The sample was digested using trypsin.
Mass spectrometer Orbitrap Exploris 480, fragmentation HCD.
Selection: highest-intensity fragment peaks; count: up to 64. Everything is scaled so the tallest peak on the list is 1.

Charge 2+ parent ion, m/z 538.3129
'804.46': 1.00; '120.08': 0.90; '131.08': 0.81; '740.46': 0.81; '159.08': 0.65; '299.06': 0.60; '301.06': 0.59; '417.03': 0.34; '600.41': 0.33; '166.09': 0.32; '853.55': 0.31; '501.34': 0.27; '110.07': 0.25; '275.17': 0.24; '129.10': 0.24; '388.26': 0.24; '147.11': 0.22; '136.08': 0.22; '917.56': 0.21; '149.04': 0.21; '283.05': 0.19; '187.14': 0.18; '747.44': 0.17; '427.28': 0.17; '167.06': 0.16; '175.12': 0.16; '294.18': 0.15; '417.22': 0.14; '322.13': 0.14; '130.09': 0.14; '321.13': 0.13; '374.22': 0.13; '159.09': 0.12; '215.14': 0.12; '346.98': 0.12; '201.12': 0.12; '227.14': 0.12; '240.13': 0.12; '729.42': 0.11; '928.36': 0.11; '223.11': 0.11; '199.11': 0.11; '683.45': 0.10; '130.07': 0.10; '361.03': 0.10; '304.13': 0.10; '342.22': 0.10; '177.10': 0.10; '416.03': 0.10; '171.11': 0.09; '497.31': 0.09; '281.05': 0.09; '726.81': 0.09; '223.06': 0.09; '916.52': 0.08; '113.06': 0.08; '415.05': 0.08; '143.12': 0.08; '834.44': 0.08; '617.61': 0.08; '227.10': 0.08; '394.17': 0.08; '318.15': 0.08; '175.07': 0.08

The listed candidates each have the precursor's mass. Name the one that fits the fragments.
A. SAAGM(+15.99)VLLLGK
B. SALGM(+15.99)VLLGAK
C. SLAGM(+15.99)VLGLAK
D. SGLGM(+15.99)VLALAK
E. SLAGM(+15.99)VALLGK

SALGM(+15.99)VLLGAK, labeled B. The b and y ion matches total 3 for A, 10 for B, 8 for C, 1 for D and 7 for E.

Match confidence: 99%
Annotation:
804.46	y8
131.08	a2
740.46	y8-CH4SO
159.08	b2
600.41	y6
853.55	y9-CH4SO
501.34	y5
275.17	y3
129.10	y1-H2O
388.26	y4
147.11	y1
917.56	y9
747.44	y7
417.22	int. LGM(+15.99)V
130.09	y1-NH3
374.22	y7++
201.12	y2-NH3
304.13	int. GM(+15.99)V
342.22	y7-CH4SO++
318.15	int. LGM(+15.99)